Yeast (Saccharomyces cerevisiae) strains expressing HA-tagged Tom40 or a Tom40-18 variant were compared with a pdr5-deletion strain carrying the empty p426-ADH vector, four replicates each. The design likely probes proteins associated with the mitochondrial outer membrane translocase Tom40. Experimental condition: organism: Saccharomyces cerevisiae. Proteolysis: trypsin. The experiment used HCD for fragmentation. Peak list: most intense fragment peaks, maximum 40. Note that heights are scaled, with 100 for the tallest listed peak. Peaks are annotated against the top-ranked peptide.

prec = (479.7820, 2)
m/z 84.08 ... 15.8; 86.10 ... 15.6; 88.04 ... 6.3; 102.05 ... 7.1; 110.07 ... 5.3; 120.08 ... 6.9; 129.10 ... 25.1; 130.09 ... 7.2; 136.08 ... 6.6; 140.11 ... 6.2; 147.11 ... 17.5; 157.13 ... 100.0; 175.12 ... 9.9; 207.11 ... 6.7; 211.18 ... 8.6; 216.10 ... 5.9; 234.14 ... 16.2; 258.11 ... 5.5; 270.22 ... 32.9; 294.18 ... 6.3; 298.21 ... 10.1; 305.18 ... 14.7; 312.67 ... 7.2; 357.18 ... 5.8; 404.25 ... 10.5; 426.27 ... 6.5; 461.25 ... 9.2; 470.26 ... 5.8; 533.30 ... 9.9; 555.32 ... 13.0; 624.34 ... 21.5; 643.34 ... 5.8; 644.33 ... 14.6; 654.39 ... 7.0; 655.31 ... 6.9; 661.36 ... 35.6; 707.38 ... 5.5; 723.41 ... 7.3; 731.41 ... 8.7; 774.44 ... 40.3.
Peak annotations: y1 +K = 147.11 | y3 +KE = 404.25 | y4 +E = 533.30 | y5 +Q = 661.36 | y6 +L = 774.44 | b3 +AIL = 298.21 | b4 +Q = 426.27 | b5 +E = 555.32 | y1-H2O = 129.10 | y1-NH3 = 130.09 | y5-H2O = 643.34 | y5-NH3 = 644.33 | a2 = 157.13 | a3 = 270.22 | int. QE = 258.11 | immonium K-NH3 = 84.08 | immonium L/I = 86.10 | immonium E = 102.05
Candidates, best first:
* AILQEKEK (98%)
Modified residues: none | Precursor error: -0.1 ppm | Matched intensity: 67% | Stretches of unproven order: A1-I2, K6-E7